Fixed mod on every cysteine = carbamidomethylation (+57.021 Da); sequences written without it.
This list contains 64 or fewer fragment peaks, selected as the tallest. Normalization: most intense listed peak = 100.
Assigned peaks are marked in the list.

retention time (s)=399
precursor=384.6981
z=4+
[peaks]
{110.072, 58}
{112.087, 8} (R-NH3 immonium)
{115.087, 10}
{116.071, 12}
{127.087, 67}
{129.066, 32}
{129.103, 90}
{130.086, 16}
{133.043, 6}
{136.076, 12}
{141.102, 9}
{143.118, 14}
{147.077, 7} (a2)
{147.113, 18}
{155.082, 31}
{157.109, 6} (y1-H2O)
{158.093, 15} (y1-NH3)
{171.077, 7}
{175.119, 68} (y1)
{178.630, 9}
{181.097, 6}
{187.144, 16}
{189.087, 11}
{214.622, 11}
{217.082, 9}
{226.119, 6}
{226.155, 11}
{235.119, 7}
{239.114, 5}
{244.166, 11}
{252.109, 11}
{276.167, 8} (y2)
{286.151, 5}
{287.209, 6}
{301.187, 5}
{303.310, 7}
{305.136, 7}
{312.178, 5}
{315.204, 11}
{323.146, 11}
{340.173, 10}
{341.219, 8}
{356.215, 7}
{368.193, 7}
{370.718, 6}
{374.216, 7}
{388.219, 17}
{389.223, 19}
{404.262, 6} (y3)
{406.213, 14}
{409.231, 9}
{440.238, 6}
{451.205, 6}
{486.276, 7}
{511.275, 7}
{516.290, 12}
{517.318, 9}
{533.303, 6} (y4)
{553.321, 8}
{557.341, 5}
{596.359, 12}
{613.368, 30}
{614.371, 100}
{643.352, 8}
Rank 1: SSTLKNQEDEKTR (90%)
PTMs: none; Elemental formula: C61H106N20O26; Theoretical neutral mass: 1534.7587 Da; Cleavages seen: 4 of 12; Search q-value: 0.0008; Source protein: Peptidyl-prolyl cis-trans isomerase G (Ppig, A2AR02); Position in protein: 701-713; Observed mass: 1534.763 Da; Residues whose order the peaks leave open: S1-D9

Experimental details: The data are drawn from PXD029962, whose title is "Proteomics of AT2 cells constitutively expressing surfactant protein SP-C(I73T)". Biological source: Mus musculus. Sample conditions: strain: C57BL/6J; material: isolated lung alveolar type 2 cells; genotype: wild type (WT/CreERT). Peptides were generated by digestion with trypsin. Instrument: Q Exactive HF (fragmentation by HCD).